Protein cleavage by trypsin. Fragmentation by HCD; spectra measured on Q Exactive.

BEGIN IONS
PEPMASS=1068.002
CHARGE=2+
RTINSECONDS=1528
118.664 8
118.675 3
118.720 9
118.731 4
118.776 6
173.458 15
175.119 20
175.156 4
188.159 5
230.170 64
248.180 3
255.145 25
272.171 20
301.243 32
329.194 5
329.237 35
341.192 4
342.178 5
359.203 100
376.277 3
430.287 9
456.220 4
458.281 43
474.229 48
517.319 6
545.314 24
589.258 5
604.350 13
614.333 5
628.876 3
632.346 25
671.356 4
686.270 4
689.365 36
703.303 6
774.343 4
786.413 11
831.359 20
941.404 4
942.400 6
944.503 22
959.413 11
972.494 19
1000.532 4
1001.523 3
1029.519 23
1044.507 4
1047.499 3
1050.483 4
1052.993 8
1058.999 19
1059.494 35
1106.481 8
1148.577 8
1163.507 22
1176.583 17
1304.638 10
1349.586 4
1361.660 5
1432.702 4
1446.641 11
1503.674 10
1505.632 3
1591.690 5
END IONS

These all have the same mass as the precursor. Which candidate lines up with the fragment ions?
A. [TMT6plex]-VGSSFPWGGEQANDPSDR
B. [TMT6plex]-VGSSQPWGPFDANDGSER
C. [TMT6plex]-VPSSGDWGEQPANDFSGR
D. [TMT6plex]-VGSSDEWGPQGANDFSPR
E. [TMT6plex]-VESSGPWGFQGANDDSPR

[TMT6plex]-VESSGPWGFQGANDDSPR, listed as E. Matches (b and y ions) = 8 for A, 2 for B, 3 for C, 5 for D and 26 for E.

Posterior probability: 0.99
Peak identities:
y3	359.20
whole tag	230.17
y4	474.23
b2	458.28
b5	689.37
precursor-NH3^2	1059.49
b1	329.24
a1	301.24
b4	632.35
y2-NH3	255.15
b3	545.31
b8	1029.52
a7	944.50
y11	1163.51
y2	272.17
y8	831.36
y1	175.12
precursor-H2O^2	1059.00
b7	972.49
b9	1176.58
a4	604.35
y9	959.41
b6	786.41
y13	1446.64
b10	1304.64
y14	1503.67
a2	430.29
y10	1106.48
y6	703.30
y9-NH3	942.40
a3	517.32
y3-NH3	342.18
y5	589.26
b11	1361.66
b4-H2O	614.33
y4-H2O	456.22
y12	1349.59
b12	1432.70
y6-NH3	686.27
y7	774.34
y3-H2O	341.19
y9-H2O	941.40
b5-H2O	671.36
a8	1001.52